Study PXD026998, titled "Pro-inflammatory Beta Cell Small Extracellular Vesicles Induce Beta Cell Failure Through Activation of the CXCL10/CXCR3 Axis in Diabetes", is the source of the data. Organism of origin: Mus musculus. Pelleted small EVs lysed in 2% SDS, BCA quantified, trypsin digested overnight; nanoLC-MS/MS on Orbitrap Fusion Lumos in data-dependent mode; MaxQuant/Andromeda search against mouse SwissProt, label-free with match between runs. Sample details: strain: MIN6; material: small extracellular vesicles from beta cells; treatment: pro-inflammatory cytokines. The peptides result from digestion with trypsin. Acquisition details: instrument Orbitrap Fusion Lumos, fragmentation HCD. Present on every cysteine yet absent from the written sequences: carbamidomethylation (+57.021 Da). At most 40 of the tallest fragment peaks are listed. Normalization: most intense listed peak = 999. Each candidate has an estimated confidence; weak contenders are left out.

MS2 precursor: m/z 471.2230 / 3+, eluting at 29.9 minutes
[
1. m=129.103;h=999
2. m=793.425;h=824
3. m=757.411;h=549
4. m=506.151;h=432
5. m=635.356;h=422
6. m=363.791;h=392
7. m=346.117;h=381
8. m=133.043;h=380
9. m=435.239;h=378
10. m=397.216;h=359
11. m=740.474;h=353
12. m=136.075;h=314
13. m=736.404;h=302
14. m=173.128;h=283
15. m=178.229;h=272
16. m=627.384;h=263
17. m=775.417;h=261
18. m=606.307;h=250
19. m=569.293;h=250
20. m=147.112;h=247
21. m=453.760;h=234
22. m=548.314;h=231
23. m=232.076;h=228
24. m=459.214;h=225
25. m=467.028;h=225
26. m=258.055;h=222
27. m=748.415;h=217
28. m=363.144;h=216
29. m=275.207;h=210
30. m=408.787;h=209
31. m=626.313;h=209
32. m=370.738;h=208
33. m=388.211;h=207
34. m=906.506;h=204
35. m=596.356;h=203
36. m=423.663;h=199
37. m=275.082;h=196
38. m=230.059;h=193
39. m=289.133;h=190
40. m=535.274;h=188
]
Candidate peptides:
- CNACIGTSICKK - 99%
Mods: only the fixed ones | Molecular formula: C55H98N18O19S3 | Mass error: +3.8 ppm | Cleavages seen: 11 of 11 | Protein: Divergent protein kinase domain 2B (Dipk2b, Q8C3I9) | Residues: 62-73 | Species: Mus musculus | Precursor neutral mass: 1410.647 Da
Fragment annotation: 147.11 y1; 275.21 y2; 435.24 y3; 548.31 y4; 635.36 y5; 736.40 y6; 793.43 y7; 397.22 y7^2+; 906.51 y8; 453.76 y8^2+; 569.29 y10^2+; 626.31 y11^2+; 275.08 b2; 346.12 b3; 506.15 b4; 129.10 y1-H2O; 775.42 y7-H2O; 388.21 y7-H2O^2+; 258.06 b2-NH3; 133.04 a1; 232.08 int. AC; 289.13 int. CK